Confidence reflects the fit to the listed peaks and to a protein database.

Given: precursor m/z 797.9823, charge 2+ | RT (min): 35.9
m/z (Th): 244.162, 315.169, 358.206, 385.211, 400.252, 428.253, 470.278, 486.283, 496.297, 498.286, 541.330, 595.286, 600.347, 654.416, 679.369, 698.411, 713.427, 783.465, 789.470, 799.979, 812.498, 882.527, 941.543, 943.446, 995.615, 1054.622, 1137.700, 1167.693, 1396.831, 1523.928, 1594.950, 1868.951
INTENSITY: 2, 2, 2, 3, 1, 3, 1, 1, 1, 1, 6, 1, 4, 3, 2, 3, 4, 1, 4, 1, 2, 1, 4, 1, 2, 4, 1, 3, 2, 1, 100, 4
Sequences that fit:
- AKDILLEVLNKNPK (confidence 99%)
Monoisotopic mass: 1593.9454 Da | Mass error: +2.9 ppm | Share of listed intensity explained: 88% | Bonds covered: 11 of 13 | Source protein: Small conductance mechanosensitive channel (SAMN05444388_101239, A0A1M5G3S5) | Species: Flavobacterium johnsoniae
Peak labels: 244.162 (y_2), 315.169 (b_3), 358.206 (y_3), 400.252 (a_4), 428.253 (b_4), 541.330 (b_5), 600.347 (y_5), 654.416 (b_6), 698.411 (y_12²⁺), 713.427 (y_6), 783.465 (b_7), 789.470 (prec-NH3²⁺), 812.498 (y_7), 882.527 (b_8), 941.543 (y_8), 995.615 (b_9), 1054.622 (y_9), 1167.693 (y_10), 1523.928 (y_13), 1594.950 (prec)

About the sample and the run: Origin (species): Flavobacterium johnsoniae. Proteolysis was carried out with trypsin. Data acquired on timsTOF Pro.